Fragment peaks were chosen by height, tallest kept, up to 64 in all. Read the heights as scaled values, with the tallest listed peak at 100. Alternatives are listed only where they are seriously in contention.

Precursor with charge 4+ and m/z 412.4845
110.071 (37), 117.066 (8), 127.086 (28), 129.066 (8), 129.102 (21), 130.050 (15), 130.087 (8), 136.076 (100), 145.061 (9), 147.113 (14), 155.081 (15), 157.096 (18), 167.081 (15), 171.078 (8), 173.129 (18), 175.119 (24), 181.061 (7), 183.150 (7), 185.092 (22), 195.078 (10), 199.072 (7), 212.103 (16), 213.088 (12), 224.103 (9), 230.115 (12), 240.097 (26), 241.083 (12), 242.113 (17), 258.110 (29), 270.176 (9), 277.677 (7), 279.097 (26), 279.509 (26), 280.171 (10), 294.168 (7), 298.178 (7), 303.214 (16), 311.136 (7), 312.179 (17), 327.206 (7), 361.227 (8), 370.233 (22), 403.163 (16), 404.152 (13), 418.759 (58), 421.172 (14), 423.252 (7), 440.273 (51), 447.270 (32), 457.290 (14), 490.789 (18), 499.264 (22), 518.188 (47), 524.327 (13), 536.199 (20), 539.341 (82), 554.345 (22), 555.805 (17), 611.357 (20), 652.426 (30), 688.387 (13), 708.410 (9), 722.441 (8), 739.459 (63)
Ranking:
1) IGTPTRPC(cam)PLPPGKR, probability 0.90
Molecular formula: C72H123N23O19S
Bonds covered: 5 of 14
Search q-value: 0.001
Source protein: Epidermal growth factor receptor substrate 15 (EPS15, P42566)
Protein's organism: Homo sapiens
Ion assignments: 175.119 [y1], 277.677 [y5 2+], 303.214 [y2], 457.290 [y4], 554.345 [y5], 688.387 [y12 2+]
Looks chimeric with: QEYDESGPSIVHRK, 4+, precursor 411.95. Ions: 147.113 [y1], 258.110 [b2], 421.172 [b3], 440.273 [y3], 536.199 [b4], 539.341 [y4], 652.426 [y5], 739.459 [y6]

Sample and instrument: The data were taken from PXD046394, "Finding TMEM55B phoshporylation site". Organism(s): Homo sapiens. Proteins were subjected to digestion with trypsin. Instrument and fragmentation method: Orbitrap Fusion Lumos, HCD.